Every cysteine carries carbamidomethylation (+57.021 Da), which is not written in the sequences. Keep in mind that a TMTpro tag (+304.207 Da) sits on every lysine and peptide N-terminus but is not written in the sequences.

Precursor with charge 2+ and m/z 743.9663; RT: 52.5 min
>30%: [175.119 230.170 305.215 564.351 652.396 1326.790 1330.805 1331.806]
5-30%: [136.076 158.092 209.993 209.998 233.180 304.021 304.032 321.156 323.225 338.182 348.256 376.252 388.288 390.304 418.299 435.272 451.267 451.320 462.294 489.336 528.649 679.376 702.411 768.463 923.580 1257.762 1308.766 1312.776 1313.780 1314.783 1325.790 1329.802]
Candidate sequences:
1. AKDILYR, probability 0.70
2. AKDLLYR, probability 0.30
These differ only by I and L, which have the same mass.
Peak annotations under the best match:
175.119 y1
338.182 y2
451.267 y3
564.351 y4
679.376 y5
376.252 b1
923.580 b3
158.092 y1-NH3
321.156 y2-NH3
348.256 a1
136.076 Imm-Y
305.215 whole tag

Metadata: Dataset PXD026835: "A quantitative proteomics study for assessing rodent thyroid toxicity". Source organism: Rattus norvegicus. Recorded for this sample: strain: Wistar (RjHan:WI), male; material: liver; fraction: 1. The digesting enzyme was trypsin. Measured on Q Exactive HF (HCD).